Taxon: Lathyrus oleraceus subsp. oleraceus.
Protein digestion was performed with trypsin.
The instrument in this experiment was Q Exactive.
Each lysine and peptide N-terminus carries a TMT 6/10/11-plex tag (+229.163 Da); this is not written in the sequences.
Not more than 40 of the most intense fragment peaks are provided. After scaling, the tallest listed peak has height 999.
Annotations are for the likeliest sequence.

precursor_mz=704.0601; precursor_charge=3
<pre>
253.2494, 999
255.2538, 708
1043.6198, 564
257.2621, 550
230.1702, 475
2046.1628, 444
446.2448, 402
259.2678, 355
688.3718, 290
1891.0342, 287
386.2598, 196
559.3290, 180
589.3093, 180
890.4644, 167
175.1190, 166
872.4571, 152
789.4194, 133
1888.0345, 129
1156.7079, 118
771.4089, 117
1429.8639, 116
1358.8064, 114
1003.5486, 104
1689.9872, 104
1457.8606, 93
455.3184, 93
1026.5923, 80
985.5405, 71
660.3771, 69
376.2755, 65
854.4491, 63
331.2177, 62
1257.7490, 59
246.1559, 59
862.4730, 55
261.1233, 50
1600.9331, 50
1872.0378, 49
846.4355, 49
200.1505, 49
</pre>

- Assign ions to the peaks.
  175.12 -> y(1) +R | 246.16 -> y(2) +A | 331.22 -> b(1) +T | 446.24 -> b(2) +D | 559.33 -> b(3) +L | 688.37 -> b(4) +E | 789.42 -> b(5) +T | 890.46 -> b(6) +T | 1003.55 -> b(7) +L | 1457.86 -> b(9) +PK | 589.31 -> y(5)-CH4SO | 1043.62 -> y(7)-CH4SO | 1156.71 -> y(8)-CH4SO | 1257.75 -> y(9)-CH4SO | 1358.81 -> y(10)-CH4SO | 1600.93 -> y(12)-CH4SO | 771.41 -> b(5)-H2O | 872.46 -> b(6)-H2O | 985.54 -> b(7)-H2O | 660.38 -> a(4) | 862.47 -> a(6) | 1429.86 -> a(9) | 230.17 -> whole tag

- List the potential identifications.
  TDLETTLPKPYM[Oxidation]AR, probability 0.99

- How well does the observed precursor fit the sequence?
  The calculated m/z equals 704.0588; accordingly, the error equals +1.8 ppm.

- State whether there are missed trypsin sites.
  No missed sites.

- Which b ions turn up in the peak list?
  b1, b2, b3, b4, b5, b6, b7 and b9.